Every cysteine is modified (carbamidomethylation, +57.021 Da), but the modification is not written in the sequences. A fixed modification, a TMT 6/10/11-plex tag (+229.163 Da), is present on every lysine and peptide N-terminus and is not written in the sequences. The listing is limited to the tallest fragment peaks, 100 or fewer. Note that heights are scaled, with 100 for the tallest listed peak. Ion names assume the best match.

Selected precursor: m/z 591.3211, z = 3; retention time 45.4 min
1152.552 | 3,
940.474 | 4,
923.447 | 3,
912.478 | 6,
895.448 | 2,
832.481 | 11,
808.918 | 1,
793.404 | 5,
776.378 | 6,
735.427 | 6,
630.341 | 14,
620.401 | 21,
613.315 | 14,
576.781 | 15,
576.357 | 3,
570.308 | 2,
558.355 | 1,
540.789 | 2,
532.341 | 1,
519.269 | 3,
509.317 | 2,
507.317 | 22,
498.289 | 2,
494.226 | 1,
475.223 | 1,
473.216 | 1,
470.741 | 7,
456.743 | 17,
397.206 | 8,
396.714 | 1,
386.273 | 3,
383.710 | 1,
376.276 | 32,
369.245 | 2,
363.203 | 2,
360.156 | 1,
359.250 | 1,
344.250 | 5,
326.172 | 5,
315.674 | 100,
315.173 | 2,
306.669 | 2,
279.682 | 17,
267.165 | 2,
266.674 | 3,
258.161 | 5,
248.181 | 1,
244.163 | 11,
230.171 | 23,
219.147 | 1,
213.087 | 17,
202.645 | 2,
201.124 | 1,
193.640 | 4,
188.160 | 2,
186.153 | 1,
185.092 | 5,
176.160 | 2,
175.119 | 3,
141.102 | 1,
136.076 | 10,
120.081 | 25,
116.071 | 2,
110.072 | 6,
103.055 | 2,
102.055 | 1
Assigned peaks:
mz,ion
376.28,y1+
507.32,y2+
620.40,y3+
735.43,y4+
832.48,y5+
386.27,b1+
193.64,b1++
258.16,b2++
630.34,b3+
315.67,b3++
793.40,b4+
397.21,b4++
940.47,b5+
470.74,b5++
519.27,b6++
1152.55,b7+
576.78,b7++
359.25,y1-NH3+
498.29,b2-NH3+
613.32,b3-NH3+
306.67,b3-H2O++
776.38,b4-NH3+
923.45,b5-NH3+
912.48,a5+
185.09,int. PD-CO
213.09,int. PD
326.17,int. PDL
360.16,int. FPD
102.06,Imm-E
120.08,Imm-F
136.08,Imm-Y
230.17,whole tag
Top candidate: REDYFPDLMK [near certain, 99%]
Theoretical neutral mass: 1770.9380 Da
Precursor mass error: +1.9 ppm
Explained intensity: 79%
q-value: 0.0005
Protein: Actin-histidine N-methyltransferase (Setd3, Q91WC0)
Protein positions: 75-84
Organism: Mus musculus
Observed mass: 1770.941 Da

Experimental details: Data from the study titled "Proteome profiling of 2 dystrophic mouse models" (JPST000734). The analysed material came from Mus musculus. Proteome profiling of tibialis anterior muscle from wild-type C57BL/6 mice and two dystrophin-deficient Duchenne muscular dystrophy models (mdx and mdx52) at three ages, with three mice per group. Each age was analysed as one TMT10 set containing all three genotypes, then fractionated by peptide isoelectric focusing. Recorded for this sample: strain: C57BL/6 background; material: tibialis anterior muscle; health: mixed: healthy and Duchenne muscular dystrophy models; multiplexed genotypes: wild type, mdx, mdx52 (3 mice each); fraction: IEF fraction 47. Proteolytic enzyme: trypsin. MS/MS on Q Exactive, fragmentation by HCD.